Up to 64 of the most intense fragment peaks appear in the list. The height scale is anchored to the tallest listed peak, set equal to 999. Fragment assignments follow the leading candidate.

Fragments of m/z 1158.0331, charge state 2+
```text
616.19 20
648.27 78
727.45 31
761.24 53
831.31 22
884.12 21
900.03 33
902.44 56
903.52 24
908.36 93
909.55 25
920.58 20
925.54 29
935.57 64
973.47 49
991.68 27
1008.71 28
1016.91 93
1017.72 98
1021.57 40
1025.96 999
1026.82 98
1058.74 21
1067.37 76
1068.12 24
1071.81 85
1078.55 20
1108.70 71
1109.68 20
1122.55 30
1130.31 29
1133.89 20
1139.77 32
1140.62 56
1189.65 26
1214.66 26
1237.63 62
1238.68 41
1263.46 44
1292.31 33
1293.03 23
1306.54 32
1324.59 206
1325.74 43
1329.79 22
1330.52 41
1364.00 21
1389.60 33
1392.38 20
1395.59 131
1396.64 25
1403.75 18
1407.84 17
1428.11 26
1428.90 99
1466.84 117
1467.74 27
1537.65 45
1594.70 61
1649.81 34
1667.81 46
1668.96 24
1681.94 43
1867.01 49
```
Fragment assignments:
y5+ 648.27
y7+ +FI 908.36
y8+ +L 1021.57
y9+ +S 1108.70
y10+ +E 1237.63
y11+ +S 1324.59
y12+ +A 1395.59
y13+ +A 1466.84
y15+ +GA 1594.70
y16+ +S 1681.94
y18+ +GQ 1867.01
y20++ +PS 1025.96
b10+ 920.58
b12+ +AS 1078.55
b17+ 1667.81
y11-H2O+ 1306.54
y20-H2O++ 1016.91
b6-H2O+ 616.19
b9-H2O+ 831.31
b10-H2O+ 902.44
b11-H2O+ 973.47
b13-H2O+ 1189.65
b15-H2O+ 1389.60
b17-H2O+ 1649.81
y7+ iso1 909.55
y9+ iso1 1109.68
y10+ iso1 1238.68
y11+ iso1 1325.74
y12+ iso1 1396.64
y13+ iso1 1467.74
b17+ iso1 1668.96
Best candidate: YTPSGQSGAAASESLFISNH(cam)AY
Conf.: 0.70
Competing matches: something else - 0.30
Precursor neutral mass: 2314.052 Da

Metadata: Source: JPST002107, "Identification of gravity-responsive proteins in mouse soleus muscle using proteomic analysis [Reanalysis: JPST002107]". The specimen is from Mus musculus. Proteomic study of mouse soleus muscle under altered gravity (spaceflight, hypergravity and hindlimb unloading) to find gravity-responsive proteins linked to muscle and bone loss. Muscles from male C57BL/6J mice were analysed against matched controls, and soluble and insoluble protein fractions appear to have been measured separately. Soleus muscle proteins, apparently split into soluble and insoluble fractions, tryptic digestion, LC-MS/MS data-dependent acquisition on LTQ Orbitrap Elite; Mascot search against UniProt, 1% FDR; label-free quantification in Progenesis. Experimental condition: strain: C57BL/6J; material: soleus muscle; treatment: hypergravity. Proteolytic enzyme: trypsin. Instrument = LTQ Orbitrap Elite. Fragment m/z values are accurate only to about 0.5.